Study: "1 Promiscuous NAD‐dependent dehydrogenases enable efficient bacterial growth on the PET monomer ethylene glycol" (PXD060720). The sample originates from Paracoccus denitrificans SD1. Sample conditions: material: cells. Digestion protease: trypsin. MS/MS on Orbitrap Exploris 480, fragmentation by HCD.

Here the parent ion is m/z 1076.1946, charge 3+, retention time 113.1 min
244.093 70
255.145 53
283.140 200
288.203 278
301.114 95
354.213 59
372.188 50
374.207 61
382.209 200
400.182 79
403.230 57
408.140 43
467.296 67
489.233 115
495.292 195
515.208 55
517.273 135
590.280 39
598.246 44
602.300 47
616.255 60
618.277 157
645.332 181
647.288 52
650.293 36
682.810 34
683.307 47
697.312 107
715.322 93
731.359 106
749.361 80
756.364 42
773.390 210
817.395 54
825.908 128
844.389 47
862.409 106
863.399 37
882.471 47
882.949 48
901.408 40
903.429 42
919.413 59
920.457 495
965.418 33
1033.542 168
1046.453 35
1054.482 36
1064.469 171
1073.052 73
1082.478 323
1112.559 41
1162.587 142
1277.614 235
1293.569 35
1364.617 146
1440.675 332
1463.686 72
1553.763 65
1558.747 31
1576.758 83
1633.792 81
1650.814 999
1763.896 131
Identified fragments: 288.203: y2 +IR | 403.230: y3 +D | 517.273: y4 +N | 645.332: y5 +Q | 773.390: y6 +Q | 920.457: y7 +F | 1033.542: y8 +I | 1162.587: y9 +E | 1277.614: y10 +D | 1440.675: y11 +Y | 1553.763: y12 +I | 1650.814: y13 +P | 825.908: y13^2 | 1763.896: y14 +L | 1073.052: y19^2 | 244.093: b2 +DQ | 301.114: b3 +G | 400.182: b4 +V | 515.208: b5 +D | 616.255: b6 +T | 715.322: b7 +V | 919.413: b9 +FG | 1082.478: b10 +Y | 1293.569: b13 +PGG | 1364.617: b14 +A | 1463.686: b15 +V | 1576.758: b16 +L | 756.364: y6-17 | 903.429: y7-17 | 1633.792: y13-17 | 817.395: y13-17^2 | 598.246: b6-18 | 697.312: b7-18 | 844.389: b8-18 | 901.408: b9-18 | 1064.469: b10-18 | 1558.747: b16-18 | 372.188: a4 | 1054.482: a10 | 283.140: internal-PGGA | 374.207: internal-PIY | 382.209: internal-PGGAV | 408.140: internal-YDE | 489.233: internal-PIYD | 495.292: internal-PGGAVL | 618.277: internal-PIYDE | 731.359: internal-PIYDEI
Putative peptide: DQGVDTVFGYPGGAVLPIYDEIFQQNDIR
Match confidence: confident, 99%
Modified residues: none; Share of listed intensity explained: 88%; Bond coverage: 23 of 28; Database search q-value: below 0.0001; Protein: Acetolactate synthase (Pden_2169, A1B417); Residues: 8-36; Organism: Paracoccus denitrificans; Measured neutral mass: 3225.562 Da; Order not fixed by the main ion series: D1-Q2, F8-G9, P11-G13, I28-R29